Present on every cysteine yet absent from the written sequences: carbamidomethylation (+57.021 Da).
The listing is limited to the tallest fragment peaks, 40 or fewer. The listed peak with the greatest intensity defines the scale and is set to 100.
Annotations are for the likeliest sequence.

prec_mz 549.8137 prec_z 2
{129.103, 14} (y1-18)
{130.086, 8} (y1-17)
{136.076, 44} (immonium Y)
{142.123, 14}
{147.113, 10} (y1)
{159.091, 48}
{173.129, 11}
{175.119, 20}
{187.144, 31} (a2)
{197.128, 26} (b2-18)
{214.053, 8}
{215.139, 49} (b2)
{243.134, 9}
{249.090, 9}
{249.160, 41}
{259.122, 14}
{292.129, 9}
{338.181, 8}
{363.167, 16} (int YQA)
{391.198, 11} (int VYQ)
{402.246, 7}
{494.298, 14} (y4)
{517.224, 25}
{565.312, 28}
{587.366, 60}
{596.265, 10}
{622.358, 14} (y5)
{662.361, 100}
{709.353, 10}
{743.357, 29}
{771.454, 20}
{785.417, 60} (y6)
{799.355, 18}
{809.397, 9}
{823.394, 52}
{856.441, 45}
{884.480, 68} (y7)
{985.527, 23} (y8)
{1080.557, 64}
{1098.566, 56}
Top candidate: ITVYQAYIK, firm
PTMs: none; Formula: C53H83N11O14; Theoretical neutral mass: 1097.6121 Da; Mass error: +0.7 ppm; Bond coverage: 6 of 8; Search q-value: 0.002; Protein match: Formate-nitrite transporter (PF3D7_0316600, O77389); Protein positions: 248-256; Organism: Plasmodium falciparum; Observed mass: 1097.613 Da

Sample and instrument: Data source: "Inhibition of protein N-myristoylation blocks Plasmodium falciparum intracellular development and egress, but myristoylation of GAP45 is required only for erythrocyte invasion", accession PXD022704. Material from Plasmodium falciparum 3D7 was analysed. Sample details: strain: 3D7; material: schizont-stage parasites (saponin-lysed infected erythrocytes); treatment: vehicle (DMSO); time: 11 hours labelling, 34 to 45 hours post-invasion; medium: RPMI 1640 with Albumax II; extract: YnMyr-labelled proteins, neutravidin enriched. The proteins underwent trypsin digestion. MS instrument: Q Exactive.